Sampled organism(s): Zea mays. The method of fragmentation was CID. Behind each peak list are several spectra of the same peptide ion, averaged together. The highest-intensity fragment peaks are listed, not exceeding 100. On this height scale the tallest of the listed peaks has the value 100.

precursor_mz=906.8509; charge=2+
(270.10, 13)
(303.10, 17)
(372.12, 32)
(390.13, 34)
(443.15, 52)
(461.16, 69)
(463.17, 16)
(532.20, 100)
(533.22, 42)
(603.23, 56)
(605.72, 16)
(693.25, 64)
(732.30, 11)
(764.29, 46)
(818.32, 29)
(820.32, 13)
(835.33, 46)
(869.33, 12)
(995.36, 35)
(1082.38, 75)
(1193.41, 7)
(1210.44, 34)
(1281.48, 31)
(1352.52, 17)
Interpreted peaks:
ion	m/z
y_5	533.22
y_6 +C(+57.02)	693.25
y_7 +A	764.29
y_8 +A	835.33
y_9 +C(+57.02)	995.36
y_10 +S	1082.38
y_11 +Q	1210.44
y_11 2+	605.72
y_12 +A	1281.48
y_13 +A	1352.52
y_16 2+ +ESA	820.32
b_2 +(+42.01)-ME	303.10
b_3 +S	390.13
b_4 +A	461.16
b_5 +A	532.20
b_6 +A	603.23
b_8 +QS	818.32
y_11-NH3	1193.41
b_3-H2O	372.12
b_4-H2O	443.15
Best candidate: (+42.01)-MESAAAQSC(+57.02)AAC(+57.02)GDDAR, confident
Molecular formula: C67H109N23O30S3
Explained intensity: 94%
Bonds covered: 12 of 16
Order not shown by the fragments: G13-R17